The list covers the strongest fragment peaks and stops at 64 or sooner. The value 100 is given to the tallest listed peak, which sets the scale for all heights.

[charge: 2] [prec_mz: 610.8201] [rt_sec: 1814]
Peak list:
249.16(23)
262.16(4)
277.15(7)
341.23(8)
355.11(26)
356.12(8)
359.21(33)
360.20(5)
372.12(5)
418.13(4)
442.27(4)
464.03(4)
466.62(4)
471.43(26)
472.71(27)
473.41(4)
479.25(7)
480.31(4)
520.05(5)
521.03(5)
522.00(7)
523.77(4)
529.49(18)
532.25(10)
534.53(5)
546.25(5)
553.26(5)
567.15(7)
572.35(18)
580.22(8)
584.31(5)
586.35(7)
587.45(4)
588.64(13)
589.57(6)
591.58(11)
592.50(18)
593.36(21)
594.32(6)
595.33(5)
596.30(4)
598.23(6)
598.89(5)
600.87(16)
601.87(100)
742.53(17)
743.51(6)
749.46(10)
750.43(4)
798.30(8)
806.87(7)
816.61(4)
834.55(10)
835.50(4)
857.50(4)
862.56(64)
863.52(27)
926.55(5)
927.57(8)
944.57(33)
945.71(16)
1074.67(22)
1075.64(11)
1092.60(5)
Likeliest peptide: YISDRNLPDK (almost certain)
Molecular formula: C53H85N15O18
Calculated mass: 1219.6197 Da
Mass error: +4.9 ppm
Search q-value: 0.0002
From protein: Chaperone protein ClpB (clpB, A0A1E7YLA4)
Position in protein: 380-389
Taxon: Acidithiobacillus caldus
Neutral mass: 1219.626 Da
What each peak is: 262.16 = y2 | 359.21 = y3 | 586.35 = y5 | 742.53 = y6 | 857.50 = y7 | 944.57 = y8 | 472.71 = y8^2+ | 529.49 = y9^2+ | 277.15 = b2 | 479.25 = b4 | 749.46 = b6 | 862.56 = b7 | 1074.67 = b9 | 341.23 = y3-18 | 926.55 = y8-18 | 927.57 = y8-17 | 249.16 = a2 | 834.55 = a7 | 601.87 = precursor-18^2+ | 360.20 = y3 isotope | 743.51 = y6 isotope | 750.43 = b6 isotope | 863.52 = b7 isotope | 945.71 = y8 isotope | 1075.64 = b9 isotope

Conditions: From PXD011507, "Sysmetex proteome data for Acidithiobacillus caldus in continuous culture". Taxon: Acidithiobacillus caldus. The sample: strain: DSM 8584; genome: GCF_000175575.2; setting: axenic continuous culture, 38 °C; medium: Mackintosh basal salt medium with 5 mM potassium tetrathionate, pH 2.0. The digestion used trypsin. Spectra were acquired by CID fragmentation; the instrument was LTQ Orbitrap Elite. Fragments were measured at unit resolution, so match them within 0.5 m/z.